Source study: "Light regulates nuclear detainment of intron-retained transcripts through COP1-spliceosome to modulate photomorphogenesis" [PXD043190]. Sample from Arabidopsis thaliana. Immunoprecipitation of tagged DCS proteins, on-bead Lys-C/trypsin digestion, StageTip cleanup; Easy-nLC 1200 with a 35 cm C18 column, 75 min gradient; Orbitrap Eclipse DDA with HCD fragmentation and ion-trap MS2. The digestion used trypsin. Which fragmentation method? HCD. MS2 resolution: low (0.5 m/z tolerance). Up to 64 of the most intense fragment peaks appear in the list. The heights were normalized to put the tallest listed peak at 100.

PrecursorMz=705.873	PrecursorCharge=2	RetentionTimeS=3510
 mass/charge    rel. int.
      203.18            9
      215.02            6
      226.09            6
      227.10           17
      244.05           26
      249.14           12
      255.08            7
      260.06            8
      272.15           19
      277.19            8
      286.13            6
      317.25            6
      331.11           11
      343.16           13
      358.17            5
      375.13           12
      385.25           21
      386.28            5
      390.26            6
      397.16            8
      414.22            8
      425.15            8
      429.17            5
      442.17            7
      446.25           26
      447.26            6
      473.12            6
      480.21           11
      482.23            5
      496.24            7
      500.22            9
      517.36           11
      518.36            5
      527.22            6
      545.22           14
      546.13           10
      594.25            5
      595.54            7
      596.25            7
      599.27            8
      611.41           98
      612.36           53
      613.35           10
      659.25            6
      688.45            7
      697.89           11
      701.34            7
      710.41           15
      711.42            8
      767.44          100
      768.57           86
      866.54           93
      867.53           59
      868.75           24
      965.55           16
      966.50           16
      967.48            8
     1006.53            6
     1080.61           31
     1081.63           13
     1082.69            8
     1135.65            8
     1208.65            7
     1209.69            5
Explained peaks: y2 at 272.15 | y3 at 385.25 | y5 at 611.41 | y6 at 710.41 | y7 at 767.44 | y8 at 866.54 | y9 at 965.55 | y10 at 1080.61 | b2 at 203.18 | b3 at 331.11 | b4 at 446.25 | b5 at 545.22 | b7 at 701.34 | y2-NH3 at 255.08 | y4-H2O at 496.24 | y5-NH3 at 594.25 | b4-NH3 at 429.17 | b5-H2O at 527.22 | y3 iso1 at 386.28 | b4 iso1 at 447.26 | y6 iso1 at 711.42 | y8 iso1 at 867.53 | y10 iso1 at 1081.63
Best match: AMQDVVGVPEIPR
Match confidence: very strong
Other contenders: n/a
Calculated monoisotopic mass: 1409.7337 Da; Share of listed intensity explained: 54%; Backbone bonds with an ion: 9 of 12; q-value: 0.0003; Measured neutral mass: 1409.731 Da; Termini: one end was not made by the enzyme